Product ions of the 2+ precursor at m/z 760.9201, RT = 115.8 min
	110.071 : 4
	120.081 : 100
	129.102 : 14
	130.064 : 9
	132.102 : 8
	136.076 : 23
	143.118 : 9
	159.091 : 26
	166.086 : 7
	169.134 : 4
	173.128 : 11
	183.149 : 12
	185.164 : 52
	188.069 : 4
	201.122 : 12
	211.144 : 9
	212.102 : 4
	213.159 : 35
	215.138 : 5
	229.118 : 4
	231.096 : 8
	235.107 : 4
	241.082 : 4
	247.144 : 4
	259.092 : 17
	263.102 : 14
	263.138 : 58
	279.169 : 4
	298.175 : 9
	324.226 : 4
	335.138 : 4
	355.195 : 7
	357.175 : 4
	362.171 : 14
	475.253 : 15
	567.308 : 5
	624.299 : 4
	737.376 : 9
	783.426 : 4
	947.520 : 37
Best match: LVFDVPILNEYAK (confidence 90%)
Mods: none; Elemental formula: C73H113N15O20; Calculated monoisotopic mass: 1519.8286 Da; Precursor mass error: -2.0 ppm; Bonds covered: 5 of 12; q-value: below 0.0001; Neutral mass: 1519.826 Da; Residues the ladder does not order: L1-V2, F3-D4, P6-I7, N9-K13
Peak annotations:
ion	m/z
F immonium	120.081
y1-H2O	129.102
Y immonium	136.076
int PI-CO	183.149
a2	185.164
y2-NH3	201.122
int PI	211.144
b2	213.159
int YA	235.107
int VF	247.144
int FD	263.102
int PIL	324.226
int LNE	357.175
int VFD	362.171
b4	475.253
int PILNE	567.308
y5	624.299
y6	737.376
y8	947.520

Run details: The sample originates from Danio rerio. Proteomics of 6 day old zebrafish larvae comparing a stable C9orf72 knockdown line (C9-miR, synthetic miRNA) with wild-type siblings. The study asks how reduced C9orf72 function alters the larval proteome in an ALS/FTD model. Experimental condition: material: whole larvae; time: 6 days post fertilization. The proteins underwent trypsin digestion. Instrument for these spectra: Q Exactive.